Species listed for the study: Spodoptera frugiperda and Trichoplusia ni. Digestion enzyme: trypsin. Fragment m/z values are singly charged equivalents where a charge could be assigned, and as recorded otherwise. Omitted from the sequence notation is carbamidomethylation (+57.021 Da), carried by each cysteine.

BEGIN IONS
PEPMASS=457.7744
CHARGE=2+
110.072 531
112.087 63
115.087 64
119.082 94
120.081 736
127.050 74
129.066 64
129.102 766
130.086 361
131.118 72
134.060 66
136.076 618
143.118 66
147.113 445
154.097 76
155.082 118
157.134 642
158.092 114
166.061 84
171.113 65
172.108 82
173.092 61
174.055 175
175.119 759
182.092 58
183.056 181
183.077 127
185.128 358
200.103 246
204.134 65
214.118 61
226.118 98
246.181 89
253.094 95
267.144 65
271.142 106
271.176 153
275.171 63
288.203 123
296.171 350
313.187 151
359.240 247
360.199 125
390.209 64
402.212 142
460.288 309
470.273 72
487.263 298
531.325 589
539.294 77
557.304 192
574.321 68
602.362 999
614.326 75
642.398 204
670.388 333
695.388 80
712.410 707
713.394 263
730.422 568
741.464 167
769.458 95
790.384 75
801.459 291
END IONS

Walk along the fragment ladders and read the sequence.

The uncharged mass of the precursor at m/z 457.7744 (2+) is 913.534 Da.

For the y series, read from the C-terminus and start from water plus a proton (19.018):
y1 175.119: +156.101 = R
y2 288.203: +113.084 = L/I
y3 359.240: +71.037 = A
y4 460.288: +101.048 = T
y5 531.325: +71.037 = A
y6 602.362: +71.037 = A
y7 730.422: +128.060 = Q
y8 801.459: +71.037 = A
Gap between the last y ion and the whole peptide (MH+): 113.08 = L/I

Starting from a proton (1.007), the b series reads from the N-terminus:
b2 185.128: +184.121 = maybe A + L/I; order not shown
b3 313.187: +128.059 = Q

Peptide match LAQAATAIR; calc. mass 913.535 Da. The steps do not tell L from I, so the letters chosen there are not shown by the ladders.

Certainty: 99%
Ion assignments:
m/z 112.087: immonium R-NH3
m/z 155.082: int AT-H2O
m/z 157.134: a2
m/z 158.092: y1-NH3
m/z 172.108: int AQ-CO
m/z 173.092: int AT
m/z 175.119: y1
m/z 185.128: b2
m/z 200.103: int AQ
m/z 271.142: int AQA
m/z 271.176: y2-NH3
m/z 288.203: y2
m/z 313.187: b3
m/z 359.240: y3
m/z 460.288: y4
m/z 531.325: y5
m/z 602.362: y6
m/z 712.410: y7-H2O
m/z 713.394: y7-NH3
m/z 730.422: y7
m/z 801.459: y8